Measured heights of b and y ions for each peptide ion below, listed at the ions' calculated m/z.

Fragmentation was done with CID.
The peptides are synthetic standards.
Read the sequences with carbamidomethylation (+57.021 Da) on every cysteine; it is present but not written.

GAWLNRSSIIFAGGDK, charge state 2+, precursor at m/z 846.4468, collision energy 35
[
262.140 = 3 = y2
315.145 = 4 = b3
319.161 = 7 = y3
376.183 = 33 = y4
428.229 = 2 = b4
447.220 = 31 = y5
454.248 = 1 = y9^2+
493.264 = 1 = b9^2+
542.272 = 2 = b5
594.288 = 71 = y6
623.341 = 1 = b11^2+
632.836 = 3 = y12^2+
658.859 = 3 = b12^2+
687.370 = 2 = b13^2+
689.378 = 11 = y13^2+
698.373 = 16 = b6
707.372 = 40 = y7
773.394 = 2 = b15^2+
782.418 = 28 = y14^2+
785.405 = 6 = b7
817.936 = 6 = y15^2+
820.456 = 11 = y8
872.437 = 11 = b8
907.488 = 10 = y9
985.521 = 48 = b9
994.520 = 15 = y10
1098.605 = 100 = b10
1150.621 = 4 = y11
1245.674 = 51 = b11
1264.664 = 10 = y12
1316.711 = 49 = b12
1373.732 = 15 = b13
1377.749 = 3 = y13
1430.754 = 11 = b14
1545.781 = 25 = b15
1563.828 = 9 = y14
]

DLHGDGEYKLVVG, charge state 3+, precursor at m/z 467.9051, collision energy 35
[
175.108 = 8 = y2
183.592 = 1 = b3^2+
212.103 = 1 = b4^2+
229.118 = 3 = b2
258.181 = 1 = y5^2+
274.176 = 1 = y3
298.127 = 1 = b6^2+
339.713 = 5 = y6^2+
362.648 = 10 = b7^2+
366.177 = 1 = b3
387.260 = 1 = y4
404.234 = 5 = y7^2+
423.199 = 5 = b4
444.180 = 4 = b8^2+
490.258 = 1 = y9^2+
508.228 = 1 = b9^2+
515.355 = 4 = y5
518.769 = 2 = y10^2+
538.226 = 2 = b5
564.770 = 4 = b10^2+
587.299 = 3 = y11^2+
595.247 = 2 = b6
614.304 = 88 = b11^2+
663.838 = 100 = b12^2+
678.419 = 8 = y6
724.290 = 4 = b7
807.461 = 1 = y7
864.483 = 1 = y8
887.353 = 3 = b8
979.509 = 1 = y9
1015.448 = 1 = b9
1128.532 = 1 = b10
1227.600 = 1 = b11
]

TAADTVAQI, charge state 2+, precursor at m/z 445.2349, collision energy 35
[
132.102 = 14 = y1
173.092 = 11 = b2
244.129 = 5 = b3
260.160 = 16 = y2
331.198 = 100 = y3
359.156 = 14 = b4
430.266 = 38 = y4
460.204 = 13 = b5
531.314 = 20 = y5
559.272 = 45 = b6
630.309 = 26 = b7
646.341 = 4 = y6
717.378 = 8 = y7
758.368 = 81 = b8
788.415 = 1 = y8
]

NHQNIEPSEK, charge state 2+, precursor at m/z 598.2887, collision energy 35
[
252.109 = 37 = b2
276.155 = 3 = y2
304.151 = 1 = b5^2+
363.187 = 11 = y3
380.168 = 12 = b3
460.240 = 100 = y4
472.738 = 1 = y8^2+
494.211 = 10 = b4
525.236 = 1 = b9^2+
541.267 = 44 = y9^2+
607.295 = 15 = b5
702.367 = 17 = y6
736.337 = 78 = b6
816.410 = 44 = y7
833.390 = 3 = b7
920.422 = 3 = b8
944.468 = 62 = y8
1049.465 = 10 = b9
]

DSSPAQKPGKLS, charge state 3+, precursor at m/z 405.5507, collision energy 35
[
203.066 = 19 = b2
219.134 = 1 = y2
251.155 = 3 = y5^2+
290.098 = 3 = b3
315.203 = 4 = y6^2+
347.229 = 1 = y3
357.674 = 2 = b7^2+
379.232 = 9 = y7^2+
387.151 = 18 = b4
404.250 = 1 = y4
406.201 = 1 = b8^2+
414.751 = 6 = y8^2+
434.712 = 1 = b9^2+
458.188 = 3 = b5
463.277 = 84 = y9^2+
498.759 = 9 = b10^2+
501.303 = 17 = y5
506.793 = 100 = y10^2+
550.309 = 18 = y11^2+
555.301 = 17 = b11^2+
586.247 = 3 = b6
629.398 = 1 = y6
714.342 = 1 = b7
757.457 = 1 = y7
811.394 = 1 = b8
828.494 = 1 = y8
925.547 = 1 = y9
]